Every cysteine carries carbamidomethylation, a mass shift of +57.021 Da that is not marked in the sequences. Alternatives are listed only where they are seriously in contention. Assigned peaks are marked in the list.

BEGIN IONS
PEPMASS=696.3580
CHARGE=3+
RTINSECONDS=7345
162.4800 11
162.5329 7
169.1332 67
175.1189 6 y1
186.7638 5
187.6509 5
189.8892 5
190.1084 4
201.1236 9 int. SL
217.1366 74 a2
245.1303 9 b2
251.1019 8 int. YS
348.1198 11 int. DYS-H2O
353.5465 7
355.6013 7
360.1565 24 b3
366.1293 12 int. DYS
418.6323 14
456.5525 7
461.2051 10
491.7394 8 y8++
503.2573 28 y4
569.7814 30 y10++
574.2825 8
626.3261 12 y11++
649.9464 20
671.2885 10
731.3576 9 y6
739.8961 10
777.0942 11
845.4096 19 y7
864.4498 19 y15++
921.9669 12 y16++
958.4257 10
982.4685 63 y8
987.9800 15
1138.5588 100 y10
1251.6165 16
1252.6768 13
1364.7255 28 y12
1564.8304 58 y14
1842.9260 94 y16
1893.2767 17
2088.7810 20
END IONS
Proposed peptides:
  IMDYSLLLGVHNLDQAER, probability 0.99
Theoretical neutral mass: 2086.0517 Da
Precursor error: +0.2 ppm
Share of listed intensity explained: 68%
Backbone bonds with an ion: 11 of 17
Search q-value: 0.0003
Observed mass: 2086.052 Da
Residues the ladder does not order: I1-M2, S5-L6, G9-V10, L13-D14, Q15-E17

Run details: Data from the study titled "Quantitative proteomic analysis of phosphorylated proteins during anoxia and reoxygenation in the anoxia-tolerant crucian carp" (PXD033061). This one is from Carassius carassius. The study asks how protein phosphorylation in the brain and liver of the anoxia-tolerant crucian carp changes during anoxia and reoxygenation. Fish were kept 5 days in normoxia, 5 days in anoxia, or 5 days in anoxia followed by 1 day of reoxygenation, and phosphopeptides were quantified label-free. This deposit holds only brain runs. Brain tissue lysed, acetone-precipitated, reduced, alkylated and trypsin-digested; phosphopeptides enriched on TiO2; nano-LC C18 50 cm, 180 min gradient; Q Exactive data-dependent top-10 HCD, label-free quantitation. Digestion of the proteins employed trypsin. Which instrument? Q Exactive.